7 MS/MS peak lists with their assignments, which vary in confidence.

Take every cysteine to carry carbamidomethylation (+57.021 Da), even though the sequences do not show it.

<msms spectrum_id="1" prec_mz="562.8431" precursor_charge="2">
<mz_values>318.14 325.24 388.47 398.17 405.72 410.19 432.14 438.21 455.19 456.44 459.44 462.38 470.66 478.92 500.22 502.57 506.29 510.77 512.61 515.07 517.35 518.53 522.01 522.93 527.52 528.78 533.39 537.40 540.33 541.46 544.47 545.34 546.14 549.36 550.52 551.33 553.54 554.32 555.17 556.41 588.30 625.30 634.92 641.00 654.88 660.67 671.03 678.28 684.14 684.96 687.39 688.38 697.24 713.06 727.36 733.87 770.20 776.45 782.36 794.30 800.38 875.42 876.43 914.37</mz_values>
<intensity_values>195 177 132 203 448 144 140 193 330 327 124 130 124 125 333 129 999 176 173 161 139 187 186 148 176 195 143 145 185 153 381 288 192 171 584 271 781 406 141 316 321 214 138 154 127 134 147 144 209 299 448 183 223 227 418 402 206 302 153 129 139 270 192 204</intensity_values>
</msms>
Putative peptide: IPNIVAAAVTR (confidence 75%)
Peak identities: y10²⁺ 506.29 | parent-H2O²⁺ 553.54 | y7 687.39 | y6 588.30 | y9 914.37 | b4 438.21 | y7 13C 688.38 | b3 325.24 | b5 537.40 | a4 410.19 | y5 517.35 | y8 800.38

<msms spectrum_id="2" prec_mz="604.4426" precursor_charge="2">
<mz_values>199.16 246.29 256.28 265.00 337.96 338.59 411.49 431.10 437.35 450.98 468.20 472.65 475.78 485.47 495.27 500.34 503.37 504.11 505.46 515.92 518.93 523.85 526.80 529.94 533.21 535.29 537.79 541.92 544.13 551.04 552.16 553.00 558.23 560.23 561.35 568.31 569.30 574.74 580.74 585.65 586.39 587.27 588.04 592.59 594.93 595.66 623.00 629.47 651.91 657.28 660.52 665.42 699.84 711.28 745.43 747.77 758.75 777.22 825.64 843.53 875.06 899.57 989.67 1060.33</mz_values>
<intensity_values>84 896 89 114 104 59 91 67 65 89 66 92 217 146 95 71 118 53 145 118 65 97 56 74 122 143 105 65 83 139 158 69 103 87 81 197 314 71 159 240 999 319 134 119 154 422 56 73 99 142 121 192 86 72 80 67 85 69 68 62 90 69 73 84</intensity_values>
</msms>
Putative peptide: unknown

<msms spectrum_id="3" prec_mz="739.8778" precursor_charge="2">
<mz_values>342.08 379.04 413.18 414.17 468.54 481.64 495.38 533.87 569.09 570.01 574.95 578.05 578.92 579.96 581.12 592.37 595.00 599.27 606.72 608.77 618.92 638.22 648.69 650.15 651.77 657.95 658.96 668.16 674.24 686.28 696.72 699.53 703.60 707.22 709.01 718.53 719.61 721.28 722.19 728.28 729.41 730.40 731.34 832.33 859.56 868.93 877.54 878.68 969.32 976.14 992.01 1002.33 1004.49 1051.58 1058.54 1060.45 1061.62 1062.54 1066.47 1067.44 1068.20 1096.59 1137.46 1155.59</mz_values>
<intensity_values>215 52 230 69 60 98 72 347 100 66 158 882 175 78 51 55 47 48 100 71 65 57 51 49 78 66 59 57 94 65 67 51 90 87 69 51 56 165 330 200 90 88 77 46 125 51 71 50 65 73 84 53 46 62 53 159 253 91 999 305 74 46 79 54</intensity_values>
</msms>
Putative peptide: [+42.0106]-AEVAPPPTGQNEVK (confidence 80%)
Peak identities: y10 1066.47 | y10²⁺ 533.87 | y10 13C 1067.44 | b4 413.18 | b3 342.08 | y11²⁺ 569.09 | y6 674.24 | y11 1137.46 | b4 13C 414.17 | b7-H2O 686.28 | y5-H2O 599.27

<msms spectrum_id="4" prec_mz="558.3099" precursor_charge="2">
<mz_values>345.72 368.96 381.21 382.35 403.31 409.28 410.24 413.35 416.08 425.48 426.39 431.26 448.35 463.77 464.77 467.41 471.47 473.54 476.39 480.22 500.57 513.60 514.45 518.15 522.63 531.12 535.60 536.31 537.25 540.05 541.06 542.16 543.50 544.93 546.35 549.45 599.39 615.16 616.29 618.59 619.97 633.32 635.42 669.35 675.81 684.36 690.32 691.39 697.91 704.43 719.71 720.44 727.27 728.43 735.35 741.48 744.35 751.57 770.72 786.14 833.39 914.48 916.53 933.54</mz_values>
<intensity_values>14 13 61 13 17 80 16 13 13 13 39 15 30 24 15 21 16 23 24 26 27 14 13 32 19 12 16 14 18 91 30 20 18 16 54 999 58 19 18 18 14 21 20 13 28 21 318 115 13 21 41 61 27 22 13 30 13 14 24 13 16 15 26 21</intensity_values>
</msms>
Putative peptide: unassigned

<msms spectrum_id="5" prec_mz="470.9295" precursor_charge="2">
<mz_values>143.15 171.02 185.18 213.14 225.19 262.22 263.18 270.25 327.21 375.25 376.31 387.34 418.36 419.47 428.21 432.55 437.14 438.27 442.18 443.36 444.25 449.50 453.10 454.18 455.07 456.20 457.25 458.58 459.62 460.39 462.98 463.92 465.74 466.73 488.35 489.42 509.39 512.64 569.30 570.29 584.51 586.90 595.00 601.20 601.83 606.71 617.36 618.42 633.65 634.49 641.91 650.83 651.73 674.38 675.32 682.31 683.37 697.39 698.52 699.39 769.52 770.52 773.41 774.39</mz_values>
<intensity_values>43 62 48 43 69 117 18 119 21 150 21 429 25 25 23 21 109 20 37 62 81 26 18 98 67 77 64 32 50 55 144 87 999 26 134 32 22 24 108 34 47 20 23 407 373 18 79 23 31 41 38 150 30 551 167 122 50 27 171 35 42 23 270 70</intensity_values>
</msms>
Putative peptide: no confident match

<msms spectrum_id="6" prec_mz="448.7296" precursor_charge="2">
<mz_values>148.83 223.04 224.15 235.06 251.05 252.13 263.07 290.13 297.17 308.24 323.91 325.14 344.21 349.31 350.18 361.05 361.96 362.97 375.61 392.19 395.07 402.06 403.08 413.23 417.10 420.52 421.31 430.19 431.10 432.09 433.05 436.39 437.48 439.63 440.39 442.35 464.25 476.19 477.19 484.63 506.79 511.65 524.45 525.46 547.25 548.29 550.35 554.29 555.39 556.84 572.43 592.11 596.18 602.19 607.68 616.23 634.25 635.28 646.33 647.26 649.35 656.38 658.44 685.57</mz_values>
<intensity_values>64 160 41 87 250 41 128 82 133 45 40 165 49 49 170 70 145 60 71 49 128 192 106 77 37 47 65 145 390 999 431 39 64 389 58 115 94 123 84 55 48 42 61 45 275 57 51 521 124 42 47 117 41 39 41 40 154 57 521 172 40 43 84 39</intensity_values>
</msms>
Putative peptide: no reliable match

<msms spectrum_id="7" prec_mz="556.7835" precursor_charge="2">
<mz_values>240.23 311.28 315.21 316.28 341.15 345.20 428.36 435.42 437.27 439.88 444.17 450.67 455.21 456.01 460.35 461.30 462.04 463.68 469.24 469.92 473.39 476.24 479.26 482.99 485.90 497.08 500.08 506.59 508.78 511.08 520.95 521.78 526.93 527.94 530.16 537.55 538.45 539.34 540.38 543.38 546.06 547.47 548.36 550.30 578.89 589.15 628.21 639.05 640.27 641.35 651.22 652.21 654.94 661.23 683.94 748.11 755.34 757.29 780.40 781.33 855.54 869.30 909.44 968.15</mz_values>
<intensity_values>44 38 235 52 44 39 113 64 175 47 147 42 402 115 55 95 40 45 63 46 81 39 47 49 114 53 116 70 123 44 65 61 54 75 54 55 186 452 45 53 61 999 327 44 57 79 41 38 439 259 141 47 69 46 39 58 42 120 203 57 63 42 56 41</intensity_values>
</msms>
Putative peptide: EQTNPVEPAK (confidence 85%)
Backbone bonds with an ion: 5 of 9
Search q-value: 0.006
Peak identities: parent-H2O²⁺ 547.47 | y6 640.27 | b4-H2O 455.21 | y3 315.21 | b7-H2O 780.40 | y4 444.17 | b6-H2O 651.22 | y8²⁺ 428.36 | b4 473.39 | y8 855.54 | y5 543.38 | b3-H2O 341.15

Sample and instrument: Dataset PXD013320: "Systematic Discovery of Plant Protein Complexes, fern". Material from Ceratopteris richardii was analysed. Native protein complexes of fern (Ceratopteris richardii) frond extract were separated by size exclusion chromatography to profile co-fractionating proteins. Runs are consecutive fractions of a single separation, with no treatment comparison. Proteins were proteolysed with trypsin. Instrument used: Orbitrap Fusion. Expect fragment mass errors of up to 0.5 m/z.